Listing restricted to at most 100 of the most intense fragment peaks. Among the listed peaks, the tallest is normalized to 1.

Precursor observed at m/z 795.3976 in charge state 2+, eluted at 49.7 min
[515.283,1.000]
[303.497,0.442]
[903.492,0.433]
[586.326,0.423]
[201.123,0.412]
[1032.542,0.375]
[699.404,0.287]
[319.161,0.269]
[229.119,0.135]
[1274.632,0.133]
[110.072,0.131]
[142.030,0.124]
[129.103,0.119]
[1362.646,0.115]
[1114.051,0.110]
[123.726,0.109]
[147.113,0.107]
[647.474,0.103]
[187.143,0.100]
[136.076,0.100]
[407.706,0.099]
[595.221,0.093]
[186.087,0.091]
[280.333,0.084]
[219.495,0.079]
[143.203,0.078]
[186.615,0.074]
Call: DISGGQEGFLAPVGDK (confident, 99%)
Chemical formula: C69H108N18O25; Calculated mass: 1588.7733 Da; Intensity explained: 67%; Bonds covered: 9 of 15; From protein: Without children, isoform B (woc, A8JRE3); Species: Drosophila melanogaster; Observed mass: 1588.781 Da
Identified fragments: {"515.283": "y5", "903.492": "y9", "586.326": "y6", "201.123": "a2", "1032.542": "y10", "699.404": "y7", "319.161": "y3", "229.119": "b2", "1274.632": "y13", "129.103": "y1-H2O", "147.113": "y1", "186.087": "int(GQ)"}

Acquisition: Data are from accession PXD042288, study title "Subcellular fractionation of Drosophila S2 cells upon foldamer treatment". The specimen is from Drosophila melanogaster. The study examines how synthetic foldamers that mimic double-stranded DNA affect the chromatin-bound proteome, with a focus on interference with the origin recognition complex. Drosophila cells were grown with 10 µM foldamer or without foldamer for 48 h, then separated into subcellular fractions for proteomic comparison. Conditions of this sample: material: cultured cells; medium: Schneider's Drosophila medium; time: 48 h. Enzymatic digestion was performed using trypsin. MS instrument: Q Exactive HF | fragmentation: HCD.